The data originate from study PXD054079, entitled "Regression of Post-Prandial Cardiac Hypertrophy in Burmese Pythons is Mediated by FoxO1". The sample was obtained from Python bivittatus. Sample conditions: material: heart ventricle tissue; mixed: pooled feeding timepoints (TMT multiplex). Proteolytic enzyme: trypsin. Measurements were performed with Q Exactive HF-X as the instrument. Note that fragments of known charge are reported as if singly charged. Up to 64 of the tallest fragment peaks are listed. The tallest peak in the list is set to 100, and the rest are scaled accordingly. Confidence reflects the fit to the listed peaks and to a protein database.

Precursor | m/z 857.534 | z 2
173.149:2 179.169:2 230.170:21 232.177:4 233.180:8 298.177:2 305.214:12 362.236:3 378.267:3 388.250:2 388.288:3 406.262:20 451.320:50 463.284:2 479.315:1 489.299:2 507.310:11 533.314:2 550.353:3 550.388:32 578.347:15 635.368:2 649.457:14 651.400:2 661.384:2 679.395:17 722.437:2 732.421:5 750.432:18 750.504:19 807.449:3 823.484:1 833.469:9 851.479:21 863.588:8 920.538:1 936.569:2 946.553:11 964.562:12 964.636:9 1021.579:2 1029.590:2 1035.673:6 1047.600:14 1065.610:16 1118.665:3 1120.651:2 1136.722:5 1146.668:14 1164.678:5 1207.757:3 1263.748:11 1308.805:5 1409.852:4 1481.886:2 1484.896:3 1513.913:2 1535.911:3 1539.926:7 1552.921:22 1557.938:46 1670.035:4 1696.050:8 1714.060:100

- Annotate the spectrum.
  451.32 (y1), 550.39 (y2), 649.46 (y3), 750.50 (y4), 863.59 (y5), 964.64 (y6), 1035.67 (y7), 1136.72 (y8), 1207.76 (y9), 1308.81 (y10), 406.26 (b1), 507.31 (b2), 578.35 (b3), 679.40 (b4), 750.43 (b5), 851.48 (b6), 964.56 (b7), 1065.61 (b8), 1164.68 (b9), 1263.75 (b10), 489.30 (b2-H2O), 661.38 (b4-H2O), 732.42 (b5-H2O), 833.47 (b6-H2O), 946.55 (b7-H2O), 1047.60 (b8-H2O), 1146.67 (b9-H2O), 378.27 (a1), 479.32 (a2), 550.35 (a3), 651.40 (a4), 722.44 (a5), 823.48 (a6), 936.57 (a7), 1714.06 (parent), 305.21 (intact tag)

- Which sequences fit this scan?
  [TMTpro]-TTATATLTVVK[TMTpro], 99%